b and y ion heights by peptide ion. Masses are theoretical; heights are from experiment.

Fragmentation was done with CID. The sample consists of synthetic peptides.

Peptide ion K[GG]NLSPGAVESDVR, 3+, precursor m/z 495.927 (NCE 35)
175.119	7	y1
274.187	5	y2
303.148	10	y5++
327.682	1	b5++
352.682	35	y6++
356.193	6	b6++
357.188	6	b2
388.201	5	y7++
389.214	17	y3
391.711	29	b7++
416.712	3	y8++
441.246	100	b8++
465.238	18	y9++
470.272	18	b3
476.246	74	y4
505.767	27	b9++
508.754	9	y10++
549.283	21	b10++
557.304	17	b4
565.296	6	y11++
605.289	87	y5
606.796	30	b11++
622.318	5	y12++
654.357	2	b5
656.331	7	b12++
704.357	22	y6
711.378	5	b6
775.394	1	y7
782.416	31	b7
881.484	6	b8

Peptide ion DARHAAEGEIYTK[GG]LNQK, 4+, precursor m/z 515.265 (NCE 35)
147.113	1	y1
187.071	3	b2
195.111	2	y3++
240.619	9	b4++
248.817	2	y5+++
251.653	2	y4++
270.128	3	b8+++
275.171	4	y2
276.138	17	b5++
282.500	2	y6+++
311.656	13	b6++
313.142	2	b9+++
336.854	2	y7+++
343.172	5	b3
350.837	2	b10+++
372.722	19	y5++
374.549	3	y8+++
376.178	15	b7++
389.214	39	y3
404.688	9	b8++
405.191	7	b11+++
417.563	3	y9+++
423.246	48	y6++
436.570	6	y10+++
438.874	20	b12+++
469.210	100	b9++
480.231	20	b4
502.298	95	y4
503.263	47	y12+++
504.777	23	y7++
525.752	60	b10++
551.268	15	b5
557.281	8	b14+++
561.319	12	y8++
572.629	7	y14+++
595.296	17	b15+++
607.283	58	b11++
622.306	15	b6
624.662	6	y15+++
637.982	13	b16+++
648.341	79	y16+++
654.351	8	y10++
657.807	30	b12++
718.873	12	y11++
744.436	23	y5
751.348	7	b7
754.391	7	y12++
778.876	5	b13++
789.910	2	y13++
808.370	2	b8
835.418	4	b14++
845.484	23	y6
892.440	1	b15++
937.412	8	b9
1008.547	3	y7
1050.496	3	b10

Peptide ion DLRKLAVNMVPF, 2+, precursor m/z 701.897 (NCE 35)
229.118	1	b2
263.139	38	y2
362.207	2	y3
385.219	4	b3
398.756	2	b7++
455.777	2	b8++
493.248	1	y4
509.791	1	y9++
513.314	7	b4
521.297	12	b9++
570.832	57	b10++
587.842	6	y10++
607.291	3	y5
619.358	12	b11++
626.398	6	b5
644.384	21	y11++
777.396	2	y7
796.504	12	b7
910.547	3	b8
1018.575	1	y9
1041.587	7	b9
1140.656	100	b10

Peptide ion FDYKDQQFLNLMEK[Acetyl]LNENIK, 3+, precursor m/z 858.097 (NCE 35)
260.197	2	y2
374.240	11	y3
426.166	2	b3
450.761	3	y7++
503.282	16	y4
515.282	3	y8++
536.740	2	b8++
554.261	3	b4
580.803	10	y9++
593.282	4	b9++
617.325	64	y5
637.345	6	y10++
650.304	12	b10++
669.288	4	b5
694.366	4	y11++
706.846	39	b11++
730.409	35	y6
750.908	4	y12++
772.366	17	b12++
797.346	5	b6
824.442	2	y13++
836.887	11	b13++
888.472	3	y14++
900.515	27	y7
921.940	39	b14++
925.405	10	b7
978.482	54	b15++
1010.014	2	y16++
1029.557	37	y8
1035.504	30	b16++
1072.473	9	b8
1074.062	2	y17++
1100.025	34	b17++
1155.594	3	y18++
1157.046	24	b18++
1160.598	31	y9
1185.557	12	b9
1213.589	100	b19++
1273.682	5	y10
1299.600	7	b10
1387.725	6	y11
1412.684	7	b11
1543.725	4	b12
1672.768	2	b13

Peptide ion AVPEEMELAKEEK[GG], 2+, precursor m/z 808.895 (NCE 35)
261.156	3	y1
390.198	1	y2
519.241	1	y3
647.336	8	y4
657.291	1	b6
718.373	7	y5
723.843	100	y11++
786.334	2	b7
831.457	4	y6
899.418	3	b8
960.500	3	y7
970.455	4	b9
1091.540	2	y8
1220.583	1	y9
1227.593	2	b11
1356.635	5	b12
1446.678	2	y11

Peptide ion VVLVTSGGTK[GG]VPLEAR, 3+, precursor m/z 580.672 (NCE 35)
175.119	1	y1
199.144	13	b2
246.156	8	y2
293.171	25	y5++
312.228	10	b3
342.706	3	y6++
375.199	3	y3
411.297	8	b4
463.775	4	y7++
488.283	4	y4
512.344	5	b5
528.806	18	b10++
542.809	5	y9++
571.320	8	y10++
585.336	9	y5
599.376	2	b6
614.836	6	y11++
626.867	1	b12++
656.398	3	b7
665.360	28	y12++
684.404	6	y6
713.419	1	b8
714.894	31	y13++
771.436	100	y14++
814.467	2	b9
820.970	4	y15++
1056.605	6	b10
1155.673	7	b11

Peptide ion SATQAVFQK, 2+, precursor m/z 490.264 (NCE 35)
147.113	4	y1
159.076	4	b2
260.124	7	b3
275.171	7	y2
388.183	4	b4
411.229	100	y7++
422.240	48	y3
459.220	19	b5
521.308	30	y4
558.288	26	b6
592.345	33	y5
705.357	7	b7
720.404	19	y6
821.452	22	y7
833.415	15	b8

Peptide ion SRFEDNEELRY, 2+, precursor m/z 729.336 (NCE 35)
244.140	4	b2
338.182	2	y2
391.209	1	b3
451.266	48	y3
520.251	14	b4
580.309	16	y4
635.278	100	b5
638.799	19	b10++
685.820	1	y10++
709.352	4	y5
749.321	4	b6
823.394	85	y6
878.364	19	b7
938.421	16	y7
1007.406	58	b8
1067.464	6	y8
1120.491	9	b9
1214.532	14	y9